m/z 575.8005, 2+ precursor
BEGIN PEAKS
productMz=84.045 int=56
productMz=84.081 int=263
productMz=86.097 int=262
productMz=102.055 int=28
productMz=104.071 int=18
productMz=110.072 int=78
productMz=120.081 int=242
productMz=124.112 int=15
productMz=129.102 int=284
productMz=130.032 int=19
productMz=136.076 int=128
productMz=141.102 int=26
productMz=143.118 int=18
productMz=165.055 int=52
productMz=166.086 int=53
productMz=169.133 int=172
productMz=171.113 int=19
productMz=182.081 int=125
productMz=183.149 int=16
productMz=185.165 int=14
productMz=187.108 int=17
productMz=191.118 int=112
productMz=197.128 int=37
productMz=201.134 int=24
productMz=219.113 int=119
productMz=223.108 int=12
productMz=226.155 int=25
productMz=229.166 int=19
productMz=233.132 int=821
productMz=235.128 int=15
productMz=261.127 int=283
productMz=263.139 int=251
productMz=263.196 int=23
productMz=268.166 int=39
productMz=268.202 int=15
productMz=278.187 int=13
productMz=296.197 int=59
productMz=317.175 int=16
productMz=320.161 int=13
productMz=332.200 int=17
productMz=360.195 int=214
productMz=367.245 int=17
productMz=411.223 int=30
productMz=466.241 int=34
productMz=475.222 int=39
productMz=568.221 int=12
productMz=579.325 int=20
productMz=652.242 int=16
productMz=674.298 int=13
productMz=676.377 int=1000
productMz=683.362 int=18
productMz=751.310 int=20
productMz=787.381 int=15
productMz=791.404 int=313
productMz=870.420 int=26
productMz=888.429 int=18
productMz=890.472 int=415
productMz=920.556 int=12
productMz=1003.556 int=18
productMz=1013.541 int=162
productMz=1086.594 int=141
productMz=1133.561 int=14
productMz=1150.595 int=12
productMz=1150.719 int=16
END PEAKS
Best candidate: M[+15.9949]IVDPLRSGF - firm
Modifications: oxidation on M1
Chemical formula: C51H83N13O15S
Monoisotopic mass: 1149.5852 Da
Intensity explained: 61%
Backbone bonds with an ion: 8 of 9
Protein: Proteasome inhibitor PI31 subunit (PSMF1, Q92530)
Residues: 208-217
Peak annotations:
BEGIN PEAKS
productMz=84.045 int=56 annotation=?
productMz=84.081 int=263 annotation=?
productMz=86.097 int=262 annotation=immonium L/I
productMz=102.055 int=28 annotation=?
productMz=104.071 int=18 annotation=?
productMz=110.072 int=78 annotation=?
productMz=120.081 int=242 annotation=immonium F
productMz=124.112 int=15 annotation=?
productMz=129.102 int=284 annotation=?
productMz=130.032 int=19 annotation=?
productMz=136.076 int=128 annotation=?
productMz=141.102 int=26 annotation=?
productMz=143.118 int=18 annotation=?
productMz=165.055 int=52 annotation=?
productMz=166.086 int=53 annotation=y1
productMz=169.133 int=172 annotation=?
productMz=171.113 int=19 annotation=?
productMz=182.081 int=125 annotation=?
productMz=183.149 int=16 annotation=?
productMz=185.165 int=14 annotation=?
productMz=187.108 int=17 annotation=?
productMz=191.118 int=112 annotation=?
productMz=197.128 int=37 annotation=b2-CH4SO
productMz=201.134 int=24 annotation=?
productMz=219.113 int=119 annotation=?
productMz=223.108 int=12 annotation=y2
productMz=226.155 int=25 annotation=?
productMz=229.166 int=19 annotation=?
productMz=233.132 int=821 annotation=a2
productMz=235.128 int=15 annotation=?
productMz=261.127 int=283 annotation=b2
productMz=263.139 int=251 annotation=?
productMz=263.196 int=23 annotation=?
productMz=268.166 int=39 annotation=?
productMz=268.202 int=15 annotation=?
productMz=278.187 int=13 annotation=?
productMz=296.197 int=59 annotation=b3-CH4SO
productMz=317.175 int=16 annotation=?
productMz=320.161 int=13 annotation=?
productMz=332.200 int=17 annotation=a3
productMz=360.195 int=214 annotation=b3
productMz=367.245 int=17 annotation=internal-PLR
productMz=411.223 int=30 annotation=b4-CH4SO
productMz=466.241 int=34 annotation=y4
productMz=475.222 int=39 annotation=b4
productMz=568.221 int=12 annotation=?
productMz=579.325 int=20 annotation=y5
productMz=652.242 int=16 annotation=?
productMz=674.298 int=13 annotation=?
productMz=676.377 int=1000 annotation=y6
productMz=683.362 int=18 annotation=?
productMz=751.310 int=20 annotation=?
productMz=787.381 int=15 annotation=?
productMz=791.404 int=313 annotation=y7
productMz=870.420 int=26 annotation=?
productMz=888.429 int=18 annotation=?
productMz=890.472 int=415 annotation=y8
productMz=920.556 int=12 annotation=?
productMz=1003.556 int=18 annotation=y9
productMz=1013.541 int=162 annotation=?
productMz=1086.594 int=141 annotation=?
productMz=1133.561 int=14 annotation=?
productMz=1150.595 int=12 annotation=parent
productMz=1150.719 int=16 annotation=?
END PEAKS

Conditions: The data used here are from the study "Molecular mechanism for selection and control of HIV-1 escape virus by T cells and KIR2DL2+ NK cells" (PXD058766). Organisms in this study: Homo sapiens and Human immunodeficiency virus 1. Recorded for this sample: strain: CD4.221-C*12:02; material: B lymphoblastoid cells; treatment: HIV-1 NL4-3 PolV472A infection; genotype: virus Pol V472A mutant; time: 3 days post infection; extract: HLA class I peptides (W6/32 immunoprecipitation); fraction: even fraction pool. No protease step here; the peptides were measured undigested. Acquisition was done on Q Exactive HF.